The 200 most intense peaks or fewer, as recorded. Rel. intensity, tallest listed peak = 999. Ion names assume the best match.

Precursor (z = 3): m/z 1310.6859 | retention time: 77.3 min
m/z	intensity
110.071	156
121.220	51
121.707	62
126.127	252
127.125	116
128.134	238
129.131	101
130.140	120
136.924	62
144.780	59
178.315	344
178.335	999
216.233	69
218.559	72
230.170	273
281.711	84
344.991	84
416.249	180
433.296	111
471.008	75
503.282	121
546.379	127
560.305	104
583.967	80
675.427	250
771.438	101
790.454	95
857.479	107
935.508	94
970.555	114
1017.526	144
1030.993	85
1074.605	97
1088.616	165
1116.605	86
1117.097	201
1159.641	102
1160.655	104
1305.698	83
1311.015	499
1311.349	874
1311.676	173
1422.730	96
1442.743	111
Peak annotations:
* 433.30 = y2
* 546.38 = y3
* 675.43 = y4
* 790.45 = y5
* 1088.62 = y9
* 1159.64 = y10
* 935.51 = y16 2+
* 1116.61 = y19 2+
* 416.25 = b1
* 503.28 = b2
* 560.31 = b3
* 857.48 = b6
* 970.56 = b7
* 1305.70 = y11-NH3
* 110.07 = imm. H
* 230.17 = intact tag
* 126.13 = tag reporter
* 127.13 = tag reporter
* 128.13 = tag reporter
* 129.13 = tag reporter
* 130.14 = tag reporter
* 1117.10 = y19 2+ iso1
* 1160.66 = y10 iso1
Shortlist:
* [+229.1629]-WSGPLSLQEVDEQPQHPLHVTYAGAAVDELGK[+229.1629] | fairly confident
Modified residues: a TMT 6/10/11-plex tag on the N-terminus and a TMT 6/10/11-plex tag on K32; Elemental formula: C171[13C]8H275N43[15N]2O54; Bond coverage: 13 of 31; From protein: Phosphatidylethanolamine-binding protein 1 (PEBP1, P30086); Observed mass: 3929.036 Da; Residues the ladder does not order: P4-S6, Q8-Q13, P14-H16, P17-Y22, G24-V27, G31-K32

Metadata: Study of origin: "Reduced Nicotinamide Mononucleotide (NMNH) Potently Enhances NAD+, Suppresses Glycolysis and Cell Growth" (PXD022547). Source organism: Homo sapiens. Sample details: material: cultured cells. Digest: trypsin. Acquired on Orbitrap Fusion Lumos with HCD.